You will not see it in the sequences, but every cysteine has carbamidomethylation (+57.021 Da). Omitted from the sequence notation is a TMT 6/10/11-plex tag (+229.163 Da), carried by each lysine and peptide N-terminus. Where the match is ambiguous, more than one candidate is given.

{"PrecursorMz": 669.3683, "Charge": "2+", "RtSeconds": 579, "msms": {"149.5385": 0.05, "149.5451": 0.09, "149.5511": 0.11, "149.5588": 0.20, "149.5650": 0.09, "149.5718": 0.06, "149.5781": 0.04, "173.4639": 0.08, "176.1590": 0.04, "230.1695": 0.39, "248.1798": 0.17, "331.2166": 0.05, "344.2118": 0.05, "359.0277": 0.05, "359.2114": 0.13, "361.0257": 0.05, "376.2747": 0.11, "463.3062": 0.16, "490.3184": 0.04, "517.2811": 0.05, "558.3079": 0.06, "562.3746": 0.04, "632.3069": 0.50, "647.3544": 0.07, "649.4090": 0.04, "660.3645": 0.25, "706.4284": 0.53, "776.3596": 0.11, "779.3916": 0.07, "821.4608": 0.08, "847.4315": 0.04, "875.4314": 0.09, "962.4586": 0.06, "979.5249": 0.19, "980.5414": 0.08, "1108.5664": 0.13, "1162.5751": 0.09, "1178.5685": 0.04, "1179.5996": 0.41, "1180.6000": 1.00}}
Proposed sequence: EGTDGSVSK [0.99]
Precursor mass error: -1.5 ppm | Backbone bonds with an ion: 7 of 8 | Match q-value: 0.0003 | Species: Chaetomium thermophilum | Precursor neutral mass: 1336.722 Da | Residues whose order the peaks leave open: G2-T3
Peak annotations:
  376.2747 y1
  463.3062 y2
  562.3746 y3
  649.4090 y4
  706.4284 y5
  821.4608 y6
  979.5249 y8
  359.2114 b1
  517.2811 b3
  632.3069 b4
  776.3596 b6
  875.4314 b7
  962.4586 b8
  331.2166 a1
  847.4315 a7
  660.3645 p-H2O²⁺
  230.1695 whole tag

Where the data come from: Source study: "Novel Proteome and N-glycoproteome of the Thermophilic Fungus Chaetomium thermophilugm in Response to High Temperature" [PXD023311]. Source species: Thermochaetoides thermophila. Recorded for this sample: strain: CGMCC 3.17990; material: mycelium; medium: CCM medium; time: 3 days growth; temperature: 30, 50 and 55 °C mixed in one TMT set; fraction: 4. Proteins were cut into peptides with trypsin. Instrument: Q Exactive Plus (fragmentation by HCD).